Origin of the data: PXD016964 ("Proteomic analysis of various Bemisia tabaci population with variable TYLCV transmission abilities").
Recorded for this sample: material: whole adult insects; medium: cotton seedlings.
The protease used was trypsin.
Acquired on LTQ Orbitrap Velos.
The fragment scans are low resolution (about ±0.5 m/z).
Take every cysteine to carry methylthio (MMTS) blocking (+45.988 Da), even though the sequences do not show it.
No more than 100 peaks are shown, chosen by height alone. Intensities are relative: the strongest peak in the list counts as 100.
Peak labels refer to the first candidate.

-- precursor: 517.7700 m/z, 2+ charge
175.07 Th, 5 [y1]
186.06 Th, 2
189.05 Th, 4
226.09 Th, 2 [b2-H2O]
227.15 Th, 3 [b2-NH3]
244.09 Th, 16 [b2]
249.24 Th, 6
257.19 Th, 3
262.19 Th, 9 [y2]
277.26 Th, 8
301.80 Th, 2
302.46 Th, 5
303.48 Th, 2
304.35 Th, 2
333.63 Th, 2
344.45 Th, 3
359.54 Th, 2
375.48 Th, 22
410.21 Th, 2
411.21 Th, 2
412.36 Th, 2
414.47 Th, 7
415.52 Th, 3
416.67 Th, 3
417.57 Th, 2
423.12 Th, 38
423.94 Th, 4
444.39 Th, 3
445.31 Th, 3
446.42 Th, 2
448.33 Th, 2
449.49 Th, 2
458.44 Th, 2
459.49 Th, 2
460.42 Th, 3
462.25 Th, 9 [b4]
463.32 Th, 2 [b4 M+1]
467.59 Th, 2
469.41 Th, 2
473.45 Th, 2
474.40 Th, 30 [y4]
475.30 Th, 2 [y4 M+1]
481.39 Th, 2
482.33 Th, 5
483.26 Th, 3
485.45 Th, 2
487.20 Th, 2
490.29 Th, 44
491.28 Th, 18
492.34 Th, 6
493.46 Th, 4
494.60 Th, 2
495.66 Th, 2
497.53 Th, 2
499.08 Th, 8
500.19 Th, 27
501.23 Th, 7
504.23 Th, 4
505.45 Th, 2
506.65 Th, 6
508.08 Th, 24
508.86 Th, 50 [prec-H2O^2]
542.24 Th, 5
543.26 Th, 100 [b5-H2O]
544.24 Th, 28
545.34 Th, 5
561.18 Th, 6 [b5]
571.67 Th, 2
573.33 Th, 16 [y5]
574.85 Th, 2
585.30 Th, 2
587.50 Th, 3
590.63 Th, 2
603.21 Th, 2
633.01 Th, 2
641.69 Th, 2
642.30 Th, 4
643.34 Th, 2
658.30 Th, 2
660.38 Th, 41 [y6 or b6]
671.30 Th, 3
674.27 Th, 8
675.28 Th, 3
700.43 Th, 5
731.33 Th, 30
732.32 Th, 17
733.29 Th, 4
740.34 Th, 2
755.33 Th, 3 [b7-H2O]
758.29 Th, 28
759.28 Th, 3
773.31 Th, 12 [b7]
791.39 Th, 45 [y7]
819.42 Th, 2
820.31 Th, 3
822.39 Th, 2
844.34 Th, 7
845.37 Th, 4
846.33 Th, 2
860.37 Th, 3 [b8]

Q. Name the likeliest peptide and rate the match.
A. DQMSVVLSR (0.99)

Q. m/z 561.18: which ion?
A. The m/z 561.18 peak is b5, meaning the first 5 residues (DQMSV), charge 1+.